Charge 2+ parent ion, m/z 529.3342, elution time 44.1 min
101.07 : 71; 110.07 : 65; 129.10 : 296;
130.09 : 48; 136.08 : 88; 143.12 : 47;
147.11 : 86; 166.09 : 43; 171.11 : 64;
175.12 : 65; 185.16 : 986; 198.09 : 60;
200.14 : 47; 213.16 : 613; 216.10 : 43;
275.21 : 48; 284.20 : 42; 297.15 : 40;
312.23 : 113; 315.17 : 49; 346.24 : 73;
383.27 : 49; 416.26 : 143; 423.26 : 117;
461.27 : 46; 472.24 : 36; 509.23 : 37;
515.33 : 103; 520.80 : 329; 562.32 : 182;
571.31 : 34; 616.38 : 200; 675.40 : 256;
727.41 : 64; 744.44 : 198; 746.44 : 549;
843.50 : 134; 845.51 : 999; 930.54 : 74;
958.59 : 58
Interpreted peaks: 147.11 -> y1 +K, 275.21 -> y2 +K, 346.24 -> y3 +A, 461.27 -> y4 +D, 562.32 -> y5 +T, 675.40 -> y6 +I, 746.44 -> y7 +A, 845.51 -> y8 +V, 423.26 -> y8++, 958.59 -> y9 +I, 213.16 -> b2 +VI, 312.23 -> b3 +V, 383.27 -> b4 +A, 129.10 -> y1-H2O, 130.09 -> y1-NH3, 185.16 -> a2, 143.12 -> int VA-CO, 171.11 -> int VA, 200.14 -> int AK, 284.20 -> int IVA
Call: VIVAITDAKK
Probability correct: 99%
Not ruled out: nothing close
Mods: none | Formula: C48H88N12O14 | Calculated mass: 1056.6543 Da | Intensity explained: 72% | Bonds covered: 9 of 9 | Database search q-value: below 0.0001 | From protein: Glucose-6-phosphate isomerase (pgi, A0A6N2VQ30) | Position in protein: 170-179 | Measured neutral mass: 1056.654 Da | Stretches of unproven order: none
Likely interfering peptide: QSVQTVGAIR (2+), giving 175.12 -> y1, 216.10 -> b2, 315.17 -> b3, 416.26 -> y4, 515.33 -> y5, 616.38 -> y6, 744.44 -> y7, 843.50 -> y8, 930.54 -> y9

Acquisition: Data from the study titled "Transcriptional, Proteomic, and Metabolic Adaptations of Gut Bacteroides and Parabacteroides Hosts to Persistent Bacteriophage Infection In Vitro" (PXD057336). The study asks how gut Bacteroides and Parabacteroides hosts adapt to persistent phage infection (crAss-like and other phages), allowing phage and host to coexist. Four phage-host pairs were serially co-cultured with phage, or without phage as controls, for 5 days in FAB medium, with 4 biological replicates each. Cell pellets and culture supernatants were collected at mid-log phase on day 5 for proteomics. The peptides come from proteins digested with trypsin. MS/MS on Orbitrap Exploris 480, fragmentation by HCD.